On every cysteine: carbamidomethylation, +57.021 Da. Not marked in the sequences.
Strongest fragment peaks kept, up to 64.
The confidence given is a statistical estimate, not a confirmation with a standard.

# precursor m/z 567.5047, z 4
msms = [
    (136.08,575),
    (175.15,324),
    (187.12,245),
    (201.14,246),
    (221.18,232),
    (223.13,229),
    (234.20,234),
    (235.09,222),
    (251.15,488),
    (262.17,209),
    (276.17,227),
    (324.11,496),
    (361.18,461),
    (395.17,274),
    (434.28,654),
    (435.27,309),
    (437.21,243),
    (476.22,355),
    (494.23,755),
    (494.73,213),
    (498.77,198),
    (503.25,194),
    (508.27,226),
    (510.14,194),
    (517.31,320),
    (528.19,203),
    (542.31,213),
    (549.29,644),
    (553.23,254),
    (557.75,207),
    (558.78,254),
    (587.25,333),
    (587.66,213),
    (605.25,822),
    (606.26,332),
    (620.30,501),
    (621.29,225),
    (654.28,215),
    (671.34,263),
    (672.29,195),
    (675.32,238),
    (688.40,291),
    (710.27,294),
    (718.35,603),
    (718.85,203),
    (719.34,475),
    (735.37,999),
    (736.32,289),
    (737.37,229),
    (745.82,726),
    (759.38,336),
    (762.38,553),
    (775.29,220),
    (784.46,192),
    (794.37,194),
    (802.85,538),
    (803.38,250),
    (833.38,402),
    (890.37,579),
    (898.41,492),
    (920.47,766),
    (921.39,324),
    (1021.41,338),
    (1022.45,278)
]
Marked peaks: 175.15 y1 +R; 262.17 y2 +S; 361.18 y3 +V; 476.22 y4 +D; 605.25 y5 +E; 718.35 y6 +L; 833.38 y7 +D; 920.47 y8 +S; 1021.41 y9 +T; 718.85 y19^3+; 251.15 b2 +LH; 437.21 b4 +AD; 508.27 b5 +A; 775.29 b14^2+; 517.31 b14^3+; 223.13 a2; 587.25 y15^3+ or y5-18; 606.26 y5 M+1; 921.39 y8 M+1
Suggested sequence: LHADAHDFDSHTSDLEDVSR
Confidence: 0.99
Competing matches: none in contention
Monoisotopic mass: 2265.9887 Da; Error: +0.5 ppm; Share of listed intensity explained: 32%; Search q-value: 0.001; Protein match: Photosystem I P700 chlorophyll a apoprotein A1 (psaA, Q10VT7); Residues: 51-70; Species: Trichodesmium erythraeum; Peptide ends: one end was not made by the enzyme

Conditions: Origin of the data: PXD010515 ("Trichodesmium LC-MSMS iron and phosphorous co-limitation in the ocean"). Species: Trichodesmium erythraeum IMS101. Trichodesmium erythraeum IMS101 was grown under replete, iron-limited, phosphorus-limited and Fe/P co-limited conditions. Cell lines had been selected under 380 or 750 ppm CO2 for about 7 years. The study compares label-free proteomes across nutrient and CO2 treatments with three biological replicates each. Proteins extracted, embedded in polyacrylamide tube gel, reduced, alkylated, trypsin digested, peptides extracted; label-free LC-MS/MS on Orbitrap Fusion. Recorded for this sample: strain: IMS101. The protein sample was treated with trypsin for digestion. The instrument in this experiment was Orbitrap Fusion. Fragment masses are of low resolution, good to about 0.5 m/z.